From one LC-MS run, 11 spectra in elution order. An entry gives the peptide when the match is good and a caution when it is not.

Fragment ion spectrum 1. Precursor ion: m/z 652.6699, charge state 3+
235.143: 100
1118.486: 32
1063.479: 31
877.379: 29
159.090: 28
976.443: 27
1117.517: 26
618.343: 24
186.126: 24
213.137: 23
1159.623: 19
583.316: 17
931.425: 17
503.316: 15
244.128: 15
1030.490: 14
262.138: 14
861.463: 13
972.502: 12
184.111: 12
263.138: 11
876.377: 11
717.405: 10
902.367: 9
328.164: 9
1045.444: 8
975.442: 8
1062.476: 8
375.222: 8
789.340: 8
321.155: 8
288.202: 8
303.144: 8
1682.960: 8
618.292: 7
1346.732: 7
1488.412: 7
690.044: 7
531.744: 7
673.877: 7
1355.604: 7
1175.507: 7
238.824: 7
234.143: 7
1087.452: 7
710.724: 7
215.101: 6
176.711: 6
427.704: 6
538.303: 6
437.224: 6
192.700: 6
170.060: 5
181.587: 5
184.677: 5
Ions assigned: 262.138 (y2 +DK), 375.222 (y3 +I), 503.316 (y4 +K), 618.343 (y5 +N(+0.98)), 717.405 (y6 +V), 861.463 (y8 +GS), 1159.623 (y11 +GLQ), 263.138 (b2 +YV), 244.128 (y2-H2O), 972.502 (y9-NH3), 235.143 (a2)
Top hit: YVGSGFSVGLQGSVN(+0.98)KIDK (90%)
Molecular formula: C87H138N22O29 | Precursor mass error: -6.2 ppm | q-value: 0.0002 | Protein's organism: Flavobacterium johnsoniae

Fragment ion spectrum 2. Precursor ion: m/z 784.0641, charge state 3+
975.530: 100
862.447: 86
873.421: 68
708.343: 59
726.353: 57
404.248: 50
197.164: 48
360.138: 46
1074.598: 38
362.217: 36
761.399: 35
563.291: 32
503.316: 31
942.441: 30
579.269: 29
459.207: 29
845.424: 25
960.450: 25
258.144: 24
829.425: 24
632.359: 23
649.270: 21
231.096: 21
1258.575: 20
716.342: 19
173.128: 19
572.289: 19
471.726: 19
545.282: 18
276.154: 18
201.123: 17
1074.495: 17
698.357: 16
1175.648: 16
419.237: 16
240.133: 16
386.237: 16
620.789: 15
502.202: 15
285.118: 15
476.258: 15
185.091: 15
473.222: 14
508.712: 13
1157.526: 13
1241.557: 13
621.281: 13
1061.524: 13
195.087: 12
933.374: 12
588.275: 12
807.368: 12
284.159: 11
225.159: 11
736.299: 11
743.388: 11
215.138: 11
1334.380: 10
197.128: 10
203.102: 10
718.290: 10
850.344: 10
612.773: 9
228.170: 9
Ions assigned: 276.154 (y2 +EK), 404.248 (y3 +K), 503.316 (y4 +V), 632.359 (y5 +E), 761.399 (y6 +E), 862.447 (y7 +T), 975.530 (y8 +I), 1074.598 (y9 +V), 1175.648 (y10 +T), 225.159 (b2 +(+26.02)-VV), 362.217 (b3 +H), 419.237 (b4 +G), 476.258 (b5 +G), 563.291 (b6 +S), 726.353 (b7 +Y), 873.421 (b8 +F), 960.450 (b9 +S), 1074.495 (b10 +N), 588.275 (b11++ +T), 258.144 (y2-H2O), 386.237 (y3-H2O), 743.388 (y6-H2O), 845.424 (y7-NH3), 545.282 (b6-H2O), 708.343 (b7-H2O), 942.441 (b9-H2O), 471.726 (b9-H2O++), 1157.526 (b11-H2O), 579.269 (b11-H2O++), 1258.575 (b12-H2O), 197.164 (a2), 698.357 (a7), 173.128 (internal TV-CO), 185.091 (internal TT-H2O), 195.087 (internal HG), 197.128 (internal IT-H2O), 201.123 (internal TV), 203.102 (internal TT), 215.138 (internal IT), 228.170 (internal VK), 231.096 (internal TE), 360.138 (internal TEE), 459.207 (internal TEEV), 473.222 (internal ITEE)
Top hit: (+26.02)-VVHGGSYFSNTTVITEEVKEK (90%)
Precursor mass error: -6.3 ppm | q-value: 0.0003 | Protein's organism: Flavobacterium johnsoniae

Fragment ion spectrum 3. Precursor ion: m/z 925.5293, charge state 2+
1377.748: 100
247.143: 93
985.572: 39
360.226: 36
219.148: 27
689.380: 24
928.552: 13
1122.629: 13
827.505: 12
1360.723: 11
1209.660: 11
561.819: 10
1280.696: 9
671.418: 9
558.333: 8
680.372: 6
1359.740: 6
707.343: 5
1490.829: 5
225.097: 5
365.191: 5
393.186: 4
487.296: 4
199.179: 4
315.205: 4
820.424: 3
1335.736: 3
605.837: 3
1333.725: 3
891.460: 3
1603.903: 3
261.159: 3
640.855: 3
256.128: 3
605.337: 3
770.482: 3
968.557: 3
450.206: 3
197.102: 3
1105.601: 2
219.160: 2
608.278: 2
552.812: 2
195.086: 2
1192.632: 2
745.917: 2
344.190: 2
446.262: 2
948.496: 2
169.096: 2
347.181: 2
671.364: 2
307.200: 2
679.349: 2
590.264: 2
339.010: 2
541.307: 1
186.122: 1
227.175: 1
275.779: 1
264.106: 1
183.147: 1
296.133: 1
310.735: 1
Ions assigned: 487.296 (y5), 558.333 (y6 +A), 671.418 (y7 +I), 770.482 (y8 +V), 827.505 (y9 +G), 928.552 (y10 +T), 985.572 (y11 +G), 1122.629 (y12 +H), 561.819 (y12++), 1209.660 (y13 +S), 605.337 (y13++), 1280.696 (y14 +A), 640.855 (y14++), 1377.748 (y15 +P), 689.380 (y15++), 1490.829 (y16 +I), 745.917 (y16++), 1603.903 (y17 +L), 247.143 (b2 +VF), 360.226 (b3 +L), 186.122 (y1-NH3), 541.307 (y6-NH3), 968.557 (y11-NH3), 1105.601 (y12-NH3), 552.812 (y12-H2O++), 1192.632 (y13-NH3), 1359.740 (y15-H2O), 1360.723 (y15-NH3), 680.372 (y15-H2O++), 219.148 (a2), 169.096 (internal PA), 195.086 (internal HG), 197.102 (internal SH-CO), 199.179 (internal LI-CO), 225.097 (internal SH), 227.175 (internal LI), 256.128 (internal PAS), 261.159 (internal FL), 296.133 (internal ASH), 393.186 (internal PASH), 450.206 (internal PASHG), 605.837 (y13++ 13C)
Top hit: VFLIPASHGTGVIAGGAVR(+28.03) (90%)
Molecular formula: C85H140N24O22 | Precursor mass error: -7.2 ppm | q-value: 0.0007 | Protein's organism: Flavobacterium johnsoniae

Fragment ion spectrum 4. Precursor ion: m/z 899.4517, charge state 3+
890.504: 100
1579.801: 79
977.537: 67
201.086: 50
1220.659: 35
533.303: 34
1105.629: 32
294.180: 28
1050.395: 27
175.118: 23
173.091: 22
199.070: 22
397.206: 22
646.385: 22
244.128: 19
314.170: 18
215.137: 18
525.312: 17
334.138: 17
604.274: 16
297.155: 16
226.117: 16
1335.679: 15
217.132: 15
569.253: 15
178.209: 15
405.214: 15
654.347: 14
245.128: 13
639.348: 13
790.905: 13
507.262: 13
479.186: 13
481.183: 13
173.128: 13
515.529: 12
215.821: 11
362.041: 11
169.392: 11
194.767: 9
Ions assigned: 175.118 (y1 +R), 533.303 (y5), 646.385 (y6 +I), 890.504 (y8 +PF), 977.537 (y9 +S), 1105.629 (y10 +K), 1220.659 (y11 +D), 1335.679 (y12 +D), 1579.801 (y14 +PF), 201.086 (b2 +AE), 314.170 (b3 +I), 397.206 (b4-H2O), 173.091 (a2), 215.137 (internal IT), 217.132 (internal PF-CO), 244.128 (internal KN(+0.98)), 245.128 (internal PF)
Top hit: AEITVNKN(+0.98)M(+15.99)VPFDDKSPFITSGIR (45%); or AEITVN(+0.98)KNM(+15.99)VPFDDKSPFITSGIR (45%)
Protein's organism: Flavobacterium johnsoniae

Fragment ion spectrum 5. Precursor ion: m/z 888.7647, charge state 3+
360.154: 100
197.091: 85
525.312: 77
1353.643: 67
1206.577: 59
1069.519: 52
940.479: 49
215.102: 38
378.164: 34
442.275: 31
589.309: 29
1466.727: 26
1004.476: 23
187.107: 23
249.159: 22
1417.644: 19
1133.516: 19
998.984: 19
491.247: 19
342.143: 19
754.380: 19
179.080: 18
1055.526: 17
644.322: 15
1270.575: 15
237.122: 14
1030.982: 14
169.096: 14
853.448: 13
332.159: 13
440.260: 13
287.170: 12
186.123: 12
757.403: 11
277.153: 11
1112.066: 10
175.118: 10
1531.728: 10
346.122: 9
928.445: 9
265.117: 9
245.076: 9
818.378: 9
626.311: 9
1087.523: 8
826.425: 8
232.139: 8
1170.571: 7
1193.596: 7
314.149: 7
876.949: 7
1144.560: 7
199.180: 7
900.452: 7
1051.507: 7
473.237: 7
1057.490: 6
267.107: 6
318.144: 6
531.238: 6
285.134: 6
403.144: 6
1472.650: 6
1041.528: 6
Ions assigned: 175.118 (y1 +R), 232.139 (y2 +G), 442.275 (y4 +PL), 589.309 (y5 +M(+15.99)), 818.378 (y7 +ND), 1004.476 (y9 +SV), 1133.516 (y10 +E), 1270.575 (y11 +H), 1417.644 (y12 +F), 1030.982 (y18++), 1087.523 (y19++ +I), 215.102 (b2 +(+42.01)-AT), 378.164 (b3 +Y), 491.247 (b4 +L), 525.312 (y5-CH4SO), 754.380 (y7-CH4SO), 853.448 (y8-CH4SO), 940.479 (y9-CH4SO), 1069.519 (y10-CH4SO), 1206.577 (y11-CH4SO), 1353.643 (y12-CH4SO), 1466.727 (y13-CH4SO), 998.984 (y18-CH4SO++), 1055.526 (y19-CH4SO++), 197.091 (b2-H2O), 360.154 (b3-H2O), 473.237 (b4-H2O), 187.107 (a2), 186.123 (internal GK), 237.122 (internal TY-CO), 245.076 (internal DE), 249.159 (internal YL-CO), 265.117 (internal TY), 267.107 (internal HE), 277.153 (internal YL), 285.134 (internal FH), 287.170 (internal TGK), 346.122 (internal DET), 403.144 (internal DETG)
Top hit: (+42.01)-ATYLIDETGKIFHESVNDM(+15.99)PLGR (85%); or anything else (15%)
Molecular formula: C117H182N30O39S | Precursor mass error: -6.7 ppm | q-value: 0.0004 | Protein's organism: Flavobacterium johnsoniae

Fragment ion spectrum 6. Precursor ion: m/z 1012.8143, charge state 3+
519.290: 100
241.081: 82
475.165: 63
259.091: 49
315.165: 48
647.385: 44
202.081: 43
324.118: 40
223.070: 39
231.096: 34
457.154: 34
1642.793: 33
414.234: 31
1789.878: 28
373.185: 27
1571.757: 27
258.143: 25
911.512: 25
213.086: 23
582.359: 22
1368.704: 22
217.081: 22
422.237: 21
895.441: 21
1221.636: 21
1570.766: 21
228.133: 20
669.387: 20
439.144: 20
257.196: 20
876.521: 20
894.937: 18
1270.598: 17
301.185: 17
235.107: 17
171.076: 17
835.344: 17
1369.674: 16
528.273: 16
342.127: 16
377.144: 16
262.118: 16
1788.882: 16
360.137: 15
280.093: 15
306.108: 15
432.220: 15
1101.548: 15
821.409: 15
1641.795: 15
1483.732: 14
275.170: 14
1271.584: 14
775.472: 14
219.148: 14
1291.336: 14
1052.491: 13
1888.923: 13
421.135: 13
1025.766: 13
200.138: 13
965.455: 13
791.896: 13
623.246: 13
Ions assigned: 275.170 (y2 +QK), 422.237 (y3 +F), 519.290 (y4 +P), 647.385 (y5 +K), 775.472 (y6 +K), 876.521 (y7 +T), 1221.636 (y10 +TDE), 1368.704 (y11 +F), 1483.732 (y12 +D), 1570.766 (y13 +S), 1641.795 (y14 +A), 821.409 (y14++), 1788.882 (y15 +F), 894.937 (y15++), 1101.548 (y19++), 259.091 (b2 +(+42.01)-DT), 360.137 (b3 +T), 475.165 (b4 +D), 835.344 (b7 +FNV), 258.143 (y2-NH3), 241.081 (b2-H2O), 342.127 (b3-H2O), 457.154 (b4-H2O), 231.096 (a2), 200.138 (internal NI-CO), 202.081 (internal SN), 217.081 (internal TD), 228.133 (internal NI), 257.196 (internal KK), 262.118 (internal FN), 315.165 (internal SNI), 373.185 (internal PFQ), 377.144 (internal DFN), 414.234 (internal VSNI), 895.441 (y15++ 13C), 1571.757 (y13 13C), 1789.878 (y15 13C)
Top hit: (+42.01)-DTTDFNVSNIVFASDFTDETKKPFQK (90%)
Molecular formula: C136H202N32O47 | Precursor mass error: -6.2 ppm | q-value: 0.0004 | Protein's organism: Flavobacterium johnsoniae

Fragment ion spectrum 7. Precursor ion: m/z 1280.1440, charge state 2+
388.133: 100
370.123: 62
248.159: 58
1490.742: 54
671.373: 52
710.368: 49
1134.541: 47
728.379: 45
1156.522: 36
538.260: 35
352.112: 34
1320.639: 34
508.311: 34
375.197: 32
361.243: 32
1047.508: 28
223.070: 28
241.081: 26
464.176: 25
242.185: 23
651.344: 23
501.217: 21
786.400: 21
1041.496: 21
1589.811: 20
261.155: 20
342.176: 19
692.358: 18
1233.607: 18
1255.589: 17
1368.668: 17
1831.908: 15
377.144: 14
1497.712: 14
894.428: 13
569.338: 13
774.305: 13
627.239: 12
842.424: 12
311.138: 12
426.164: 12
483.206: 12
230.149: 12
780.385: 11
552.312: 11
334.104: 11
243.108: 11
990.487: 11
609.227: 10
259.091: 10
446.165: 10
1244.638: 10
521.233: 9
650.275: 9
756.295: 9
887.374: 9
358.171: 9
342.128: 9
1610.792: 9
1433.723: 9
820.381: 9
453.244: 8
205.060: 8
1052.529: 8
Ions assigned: 248.159 (y2 +TK), 361.243 (y3 +I), 508.311 (y4 +F), 671.373 (y5 +Y), 786.400 (y6 +D), 990.487 (y8 +GF), 1047.508 (y9 +G), 1134.541 (y10 +S), 1233.607 (y11 +V), 1320.639 (y12 +S), 1433.723 (y13 +L), 1490.742 (y14 +G), 1589.811 (y15 +V), 1831.908 (y17 +NQ), 259.091 (b2 +(+42.01)-ES), 388.133 (b3 +E), 501.217 (b4 +L), 728.379 (b6 +KV), 842.424 (b7 +N), 230.149 (y2-H2O), 241.081 (b2-H2O), 370.123 (b3-H2O), 483.206 (b4-H2O), 710.368 (b6-H2O), 1052.529 (b9-NH3), 242.185 (internal LK), 243.108 (internal NQ), 311.138 (internal YF), 342.176 (internal VNQ), 377.144 (internal GGFD), 426.164 (internal FDY)
Top hit: (+42.01)-ESELKVNQVGLSVSGGFDYFITK (90%)
Molecular formula: C116H179N27O38 | Precursor mass error: -6.6 ppm | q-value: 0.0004 | Protein's organism: Flavobacterium johnsoniae

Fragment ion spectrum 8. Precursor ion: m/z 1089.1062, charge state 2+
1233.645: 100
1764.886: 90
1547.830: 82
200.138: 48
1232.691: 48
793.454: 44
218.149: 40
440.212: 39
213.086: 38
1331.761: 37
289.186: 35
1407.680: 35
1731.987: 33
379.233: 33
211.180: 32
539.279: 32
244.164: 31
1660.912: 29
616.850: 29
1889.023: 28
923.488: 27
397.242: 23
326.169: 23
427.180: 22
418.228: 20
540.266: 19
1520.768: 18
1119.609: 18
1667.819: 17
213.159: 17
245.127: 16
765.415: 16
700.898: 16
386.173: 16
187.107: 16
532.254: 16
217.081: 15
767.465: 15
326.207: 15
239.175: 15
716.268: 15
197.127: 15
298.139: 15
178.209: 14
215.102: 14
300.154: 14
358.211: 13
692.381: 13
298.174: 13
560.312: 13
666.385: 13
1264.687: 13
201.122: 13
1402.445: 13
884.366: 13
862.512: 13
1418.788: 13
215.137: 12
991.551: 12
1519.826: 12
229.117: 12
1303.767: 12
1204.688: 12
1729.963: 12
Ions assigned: 218.149 (y2 +AK), 289.186 (y3 +A), 418.228 (y4 +E), 213.086 (b2 +(+26.02)-EG), 326.169 (b3 +L), 440.212 (b4 +N), 539.279 (b5 +V), 923.488 (b8 +EVR), 1119.609 (b10 +PV), 560.312 (b10++), 1232.691 (b11 +I), 616.850 (b11++), 1331.761 (b12 +V), 666.385 (b12++), 1418.788 (b13 +S), 1547.830 (b14 +E), 1660.912 (b15 +L), 1889.023 (b17 +VE), 200.138 (y2-H2O), 201.122 (y2-NH3), 700.898 (b13-H2O++), 765.415 (b14-H2O++), 298.174 (a3), 1303.767 (a12), 300.154 (internal VEA)
Top hit: (+26.02)-EGLNVEVRPVIVSELVEAAK (90%)
Precursor mass error: -5.7 ppm | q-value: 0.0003 | Protein's organism: Flavobacterium johnsoniae

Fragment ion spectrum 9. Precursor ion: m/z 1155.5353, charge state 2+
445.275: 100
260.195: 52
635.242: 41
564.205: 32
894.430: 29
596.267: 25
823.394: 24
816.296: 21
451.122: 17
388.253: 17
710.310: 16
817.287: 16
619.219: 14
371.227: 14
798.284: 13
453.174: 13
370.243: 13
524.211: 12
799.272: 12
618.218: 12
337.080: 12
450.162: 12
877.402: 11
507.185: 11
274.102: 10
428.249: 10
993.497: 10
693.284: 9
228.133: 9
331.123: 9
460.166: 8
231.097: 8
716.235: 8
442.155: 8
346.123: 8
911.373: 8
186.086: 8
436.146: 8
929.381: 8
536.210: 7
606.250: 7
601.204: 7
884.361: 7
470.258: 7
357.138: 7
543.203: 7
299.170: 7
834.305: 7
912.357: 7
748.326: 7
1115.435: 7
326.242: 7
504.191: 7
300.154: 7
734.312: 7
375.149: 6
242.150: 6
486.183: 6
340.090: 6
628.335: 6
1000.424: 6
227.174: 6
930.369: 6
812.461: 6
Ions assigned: 260.195 (y2 +IK), 388.253 (y3 +Q), 445.275 (y4 +G), 596.267 (y5 +C(+47.98)), 710.310 (y6 +N), 823.394 (y7 +L), 894.430 (y8 +A), 993.497 (y9 +V), 274.102 (b3 +SGE), 375.149 (b4 +T), 504.191 (b5 +E), 619.219 (b6 +D), 834.305 (b8 +NT), 370.243 (y3-H2O), 371.227 (y3-NH3), 428.249 (y4-NH3), 693.284 (y6-NH3), 877.402 (y8-NH3), 357.138 (b4-H2O), 486.183 (b5-H2O), 601.204 (b6-H2O), 716.235 (b7-NH3), 816.296 (b8-H2O), 817.287 (b8-NH3), 929.381 (b9-H2O), 930.369 (b9-NH3), 1000.424 (b10-H2O), 1115.435 (b11-H2O), 186.086 (internal GQ), 228.133 (internal LN), 231.097 (internal ET), 242.150 (internal QI), 299.170 (internal ALN), 300.154 (internal IAD), 331.123 (internal DNT), 337.080 (internal C(+47.98)GQ), 346.123 (internal TED), 436.146 (internal LNC(+47.98)G), 450.162 (internal ALNC(+47.98)), 451.122 (internal NC(+47.98)GQ), 460.166 (internal TEDN)
Top hit: SGETEDNTIADLAVALNC(+47.98)GQIK (90%)
Molecular formula: C93H156N26O40S | Precursor mass error: -5.7 ppm | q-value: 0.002 | Protein's organism: Flavobacterium johnsoniae

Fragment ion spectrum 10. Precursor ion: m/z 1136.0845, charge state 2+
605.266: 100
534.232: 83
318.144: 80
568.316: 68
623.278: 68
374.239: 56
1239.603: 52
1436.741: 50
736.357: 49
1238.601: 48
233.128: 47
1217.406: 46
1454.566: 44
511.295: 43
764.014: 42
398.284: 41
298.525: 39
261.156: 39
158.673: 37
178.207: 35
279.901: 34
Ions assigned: 374.239 (y4), 511.295 (y5 +H), 568.316 (y6 +G), 1238.601 (y13), 1436.741 (y15 +VV), 318.144 (b3 +(+42.01)-AFG), 623.278 (b6 +FSA), 736.357 (b7 +I), 534.232 (b5-H2O), 605.266 (b6-H2O), 233.128 (a2), 1239.603 (y13 13C)
Top hit: (+42.01)-AFGFSAIVVVGDENGVVGHGLGK (40%); or anything else (60%)

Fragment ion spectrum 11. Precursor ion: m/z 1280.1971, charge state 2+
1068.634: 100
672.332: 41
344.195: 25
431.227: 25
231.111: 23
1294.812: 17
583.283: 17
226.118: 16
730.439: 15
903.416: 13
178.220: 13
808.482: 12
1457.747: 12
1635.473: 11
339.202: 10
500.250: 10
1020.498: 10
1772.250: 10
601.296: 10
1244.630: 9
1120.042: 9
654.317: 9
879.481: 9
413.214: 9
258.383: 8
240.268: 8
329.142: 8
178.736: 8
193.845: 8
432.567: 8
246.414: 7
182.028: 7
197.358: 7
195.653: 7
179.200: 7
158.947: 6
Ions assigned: 730.439 (y7), 1068.634 (y10 +PQI), 1294.812 (y12 +LI), 231.111 (b2 +(+26.02)-FG), 344.195 (b3 +L), 431.227 (b4 +S), 1020.498 (b11), 413.214 (b4-H2O), 500.250 (b5-H2O), 601.296 (b6-H2O), 672.332 (b7-H2O), 903.416 (b10-H2O), 226.118 (internal PQ), 339.202 (internal IPQ)
Top hit: (+26.02)-FGLSSTASSGVASSLIPQILGSLVNK (40%); or anything else (60%)

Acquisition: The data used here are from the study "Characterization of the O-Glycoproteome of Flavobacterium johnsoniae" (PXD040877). Sample source (organism): Flavobacterium johnsoniae UW101. Recorded for this sample: strain: UW101; material: soluble fraction; extract: SDS-PAGE gel bands, trypsin digest. Digest: trypsin. What were the spectra measured on? Orbitrap Fusion Lumos.